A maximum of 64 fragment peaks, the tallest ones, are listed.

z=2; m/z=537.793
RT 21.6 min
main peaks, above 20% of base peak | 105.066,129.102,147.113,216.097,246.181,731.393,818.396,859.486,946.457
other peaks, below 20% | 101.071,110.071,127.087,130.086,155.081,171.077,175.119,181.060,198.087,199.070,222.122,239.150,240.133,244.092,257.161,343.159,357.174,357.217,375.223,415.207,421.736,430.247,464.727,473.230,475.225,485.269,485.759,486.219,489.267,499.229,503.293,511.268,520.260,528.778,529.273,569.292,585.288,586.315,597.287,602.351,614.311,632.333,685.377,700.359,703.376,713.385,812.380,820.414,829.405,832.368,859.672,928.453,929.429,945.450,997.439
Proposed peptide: SQKEINEVK (high)
PTMs: none; Monoisotopic mass: 1073.5717 Da; Explained intensity: 64%; Cleavages seen: 7 of 8; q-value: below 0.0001
Interpreted peaks: y1 +K (147.113), y2 +V (246.181), y3 +E (375.223), y4 +N (489.267), y5 +I (602.351), y6 +E (731.393), y7 +K (859.486), y7++ (430.247), b2 +SQ (216.097), b4 +KE (473.230), b5 +I (586.315), b6 +N (700.359), b7 +E (829.405), b7++ (415.207), y1-H2O (129.102), y1-NH3 (130.086), y3-H2O (357.217), y6-H2O (713.385), y7-NH3++ (421.736), y8-H2O++ (485.269), y8-NH3++ (485.759), b2-H2O (198.087), b2-NH3 (199.070), b5-NH3 (569.292), b7-NH3 (812.380), parent-NH3++ (529.273), internal NE (244.092), internal QK (257.161), internal NEV (343.159), internal EIN (357.174), internal EINE (486.219), immonium Q (101.071)

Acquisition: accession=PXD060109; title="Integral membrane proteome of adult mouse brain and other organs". Material from Mus musculus was analysed. Sample details: genotype: wild type; material: bladder; extract: integral membrane fraction (carbonate-extracted); time: adult. Protein cleavage by trypsin.